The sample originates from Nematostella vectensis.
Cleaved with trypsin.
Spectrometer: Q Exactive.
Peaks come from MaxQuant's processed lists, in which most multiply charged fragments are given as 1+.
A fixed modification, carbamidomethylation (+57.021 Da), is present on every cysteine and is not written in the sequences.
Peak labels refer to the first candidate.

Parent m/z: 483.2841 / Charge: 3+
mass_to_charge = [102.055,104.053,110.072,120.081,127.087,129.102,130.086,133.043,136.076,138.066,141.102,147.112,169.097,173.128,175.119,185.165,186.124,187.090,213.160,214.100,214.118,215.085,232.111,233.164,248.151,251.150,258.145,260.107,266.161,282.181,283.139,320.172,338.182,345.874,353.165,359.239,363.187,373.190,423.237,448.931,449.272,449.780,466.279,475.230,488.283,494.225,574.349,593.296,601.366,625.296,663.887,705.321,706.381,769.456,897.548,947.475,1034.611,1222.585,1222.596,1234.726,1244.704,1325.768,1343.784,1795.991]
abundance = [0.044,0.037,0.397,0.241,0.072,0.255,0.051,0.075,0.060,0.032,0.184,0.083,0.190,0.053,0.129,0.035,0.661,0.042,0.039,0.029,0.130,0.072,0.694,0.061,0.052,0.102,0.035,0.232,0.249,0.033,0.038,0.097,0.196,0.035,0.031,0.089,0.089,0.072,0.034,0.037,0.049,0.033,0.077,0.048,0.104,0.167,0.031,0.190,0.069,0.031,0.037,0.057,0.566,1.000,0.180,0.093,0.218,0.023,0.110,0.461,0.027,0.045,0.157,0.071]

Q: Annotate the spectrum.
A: y1 at 175.12; y3 at 359.24; y4 at 488.28; y5 at 601.37; y7 at 769.46; y8 at 897.55; y9 at 1034.61; y10++ at 574.35; y11 at 1234.73; b2 at 214.12; b3-H2O at 283.14; a2 at 186.12; internal-PAL at 282.18; internal-SLH-H2O at 320.17; internal-SLH at 338.18; internal-SLHK at 466.28; immonium E at 102.06; immonium H at 110.07

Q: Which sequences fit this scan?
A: NVSLHKPALEALR (prob. 99%)

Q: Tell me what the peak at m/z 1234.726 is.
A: The annotation at m/z 1234.726 is y11, which stands for the last 11 residues (SLHKPALEALR), charge 1+.

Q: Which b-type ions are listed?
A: b2.